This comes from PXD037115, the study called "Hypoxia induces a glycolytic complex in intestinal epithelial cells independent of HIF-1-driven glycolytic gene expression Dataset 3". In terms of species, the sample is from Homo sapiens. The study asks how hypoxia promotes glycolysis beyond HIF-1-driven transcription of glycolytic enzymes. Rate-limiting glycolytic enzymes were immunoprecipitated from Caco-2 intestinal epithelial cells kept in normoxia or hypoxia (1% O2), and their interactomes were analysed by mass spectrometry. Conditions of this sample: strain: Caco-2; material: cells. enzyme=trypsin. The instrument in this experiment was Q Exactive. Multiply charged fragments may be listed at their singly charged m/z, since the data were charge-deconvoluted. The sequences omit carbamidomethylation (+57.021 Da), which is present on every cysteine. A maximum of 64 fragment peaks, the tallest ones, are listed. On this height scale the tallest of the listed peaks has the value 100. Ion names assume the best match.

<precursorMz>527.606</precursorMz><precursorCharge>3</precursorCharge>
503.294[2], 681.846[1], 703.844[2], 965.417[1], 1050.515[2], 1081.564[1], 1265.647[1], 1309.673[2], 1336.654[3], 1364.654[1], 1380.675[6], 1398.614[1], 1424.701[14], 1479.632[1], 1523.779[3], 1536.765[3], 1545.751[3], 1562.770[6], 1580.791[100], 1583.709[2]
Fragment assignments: y4 at 503.294, y11 at 1309.673, y12 at 1424.701, y13 at 1523.779, b9 at 965.417, y12-H2O^2 at 703.844, parent at 1580.791
Putative peptide: GVDEVTIVNILTNR with a potassium ion in place of a proton (+37.956 Da); the site is not settled
Posterior probability: 40%
Close rivals: anything else 60%
Neutral mass: 1579.796 Da